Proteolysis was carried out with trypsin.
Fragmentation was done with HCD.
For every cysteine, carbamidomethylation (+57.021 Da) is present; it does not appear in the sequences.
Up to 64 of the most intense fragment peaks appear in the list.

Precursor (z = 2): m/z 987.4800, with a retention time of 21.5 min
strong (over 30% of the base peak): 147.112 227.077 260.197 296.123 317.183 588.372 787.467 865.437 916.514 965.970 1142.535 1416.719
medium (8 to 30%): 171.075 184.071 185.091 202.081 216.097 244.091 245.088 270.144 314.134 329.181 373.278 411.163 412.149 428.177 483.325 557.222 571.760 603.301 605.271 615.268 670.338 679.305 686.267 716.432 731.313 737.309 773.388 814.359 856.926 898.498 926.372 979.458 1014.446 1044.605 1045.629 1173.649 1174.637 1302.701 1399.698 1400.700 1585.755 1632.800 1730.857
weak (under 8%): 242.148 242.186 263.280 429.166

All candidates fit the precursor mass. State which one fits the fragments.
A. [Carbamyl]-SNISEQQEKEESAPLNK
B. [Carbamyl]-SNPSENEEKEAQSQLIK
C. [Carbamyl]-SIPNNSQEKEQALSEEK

Choice B, [Carbamyl]-SNPSENEEKEAQSQLIK.

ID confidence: 90%
Ion assignments: 865.437 is y15++, 147.112 is y1+, 296.123 is internal PSE-H2O, 260.197 is y2+, 588.372 is y5+, 787.467 is y7+, 916.514 is y8+, 1416.719 is y12+, 227.077 is b2-H2O+, 1044.605 is y9+, 373.278 is y3+, 314.134 is internal PSE, 557.222 is internal PSENE, 185.091 is internal PS, 428.177 is internal NPSE, 856.926 is y15-NH3++, 1173.649 is y10+, 716.432 is y6+, 216.097 is internal QS, 1302.701 is y11+, 411.163 is b4-H2O+, 898.498 is y8-H2O+, 1632.800 is y14+, 1400.700 is y12-NH3+ iso1, 329.181 is internal KEA, 686.267 is internal PSENEE, 245.088 is b2+, 1399.698 is y12-NH3+, 412.149 is b4-NH3+, 773.388 is y13++, 737.309 is b13++, 244.091 is internal EN, 242.148 is internal QL, 429.166 is b4+, 242.186 is y2-H2O+